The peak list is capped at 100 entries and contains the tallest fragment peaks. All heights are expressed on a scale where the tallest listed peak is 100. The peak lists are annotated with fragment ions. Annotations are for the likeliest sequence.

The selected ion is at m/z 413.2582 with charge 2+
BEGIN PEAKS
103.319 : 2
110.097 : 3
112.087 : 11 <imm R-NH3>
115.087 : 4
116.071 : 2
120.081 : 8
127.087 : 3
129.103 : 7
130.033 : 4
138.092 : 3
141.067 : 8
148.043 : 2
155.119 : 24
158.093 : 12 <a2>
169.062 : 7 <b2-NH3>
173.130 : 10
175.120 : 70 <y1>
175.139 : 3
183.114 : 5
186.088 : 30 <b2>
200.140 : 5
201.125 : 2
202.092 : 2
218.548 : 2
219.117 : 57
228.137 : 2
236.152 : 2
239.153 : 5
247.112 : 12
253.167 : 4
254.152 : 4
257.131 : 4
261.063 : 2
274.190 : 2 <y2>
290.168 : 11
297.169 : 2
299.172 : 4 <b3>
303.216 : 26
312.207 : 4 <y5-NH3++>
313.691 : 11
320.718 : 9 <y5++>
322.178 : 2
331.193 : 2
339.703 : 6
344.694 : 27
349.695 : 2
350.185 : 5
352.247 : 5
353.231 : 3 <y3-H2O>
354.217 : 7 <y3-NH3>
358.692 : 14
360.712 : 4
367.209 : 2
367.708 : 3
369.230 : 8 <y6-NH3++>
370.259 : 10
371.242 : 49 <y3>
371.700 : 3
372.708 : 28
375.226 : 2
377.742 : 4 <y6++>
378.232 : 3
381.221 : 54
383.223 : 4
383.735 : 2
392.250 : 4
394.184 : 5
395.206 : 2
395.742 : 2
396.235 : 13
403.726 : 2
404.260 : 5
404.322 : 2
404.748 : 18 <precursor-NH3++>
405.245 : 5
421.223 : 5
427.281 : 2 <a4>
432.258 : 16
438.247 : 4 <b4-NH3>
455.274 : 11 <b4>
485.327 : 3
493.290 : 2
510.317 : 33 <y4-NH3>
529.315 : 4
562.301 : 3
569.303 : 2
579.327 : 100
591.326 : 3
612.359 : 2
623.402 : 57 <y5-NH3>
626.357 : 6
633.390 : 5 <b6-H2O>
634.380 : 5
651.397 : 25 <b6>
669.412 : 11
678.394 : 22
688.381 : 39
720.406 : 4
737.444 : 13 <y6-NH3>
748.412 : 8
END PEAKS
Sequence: ANIRPVR (prob. 99%)
Modifications: none
Calculated monoisotopic mass: 824.4981 Da
Mass error: +4.6 ppm
Backbone bonds with an ion: 6 of 6
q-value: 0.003
Protein: 3-isopropylmalate dehydrogenase (leuB, A0A8S0W8A3)
Position in protein: 103-109
Neutral mass: 824.502 Da
Termini: one end was not made by the enzyme
Stretches of unproven order: none

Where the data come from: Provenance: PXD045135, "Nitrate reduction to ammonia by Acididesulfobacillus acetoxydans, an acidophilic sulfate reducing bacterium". The sample was taken from Acididesulfobacillus acetoxydans. Recorded for this sample: strain: DSM 29876; material: cells; medium: anoxic basal medium with glycerol and yeast extract; time: mid-exponential phase; treatment: nitrate as electron acceptor (20 mM nitrate). Protease used: trypsin. Instrument: Orbitrap Exploris 480, HCD.